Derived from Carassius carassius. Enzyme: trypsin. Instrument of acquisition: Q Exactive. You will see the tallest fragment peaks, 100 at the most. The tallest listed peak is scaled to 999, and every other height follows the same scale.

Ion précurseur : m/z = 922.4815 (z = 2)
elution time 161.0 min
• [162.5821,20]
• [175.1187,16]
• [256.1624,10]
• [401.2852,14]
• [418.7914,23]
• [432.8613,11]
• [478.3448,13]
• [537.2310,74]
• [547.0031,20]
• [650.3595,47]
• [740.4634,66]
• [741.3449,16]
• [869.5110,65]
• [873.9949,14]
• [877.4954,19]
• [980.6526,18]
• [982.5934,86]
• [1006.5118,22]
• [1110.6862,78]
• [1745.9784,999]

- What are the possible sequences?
  1) [Gln->pyro-Glu]-QIS[Phospho]QDVKLEPEILLR, confident, 99%

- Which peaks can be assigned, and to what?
  y1 +R 175.1187
y3 +LL 401.2852
y6 +PEI 740.4634
y7 +E 869.5110
y8 +L 982.5934
y9 +K 1110.6862
b5-H3PO4 537.2310
b9-H3PO4 1006.5118

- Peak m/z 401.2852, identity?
  The signal at m/z 401.2852 is annotated y3: the last 3 residues (LLR), charge 1+.

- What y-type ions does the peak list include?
  y1, y3, y6, y7, y8 and y9.

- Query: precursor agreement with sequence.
  The calculated value is m/z 922.4819, and the resulting error is -0.4 ppm.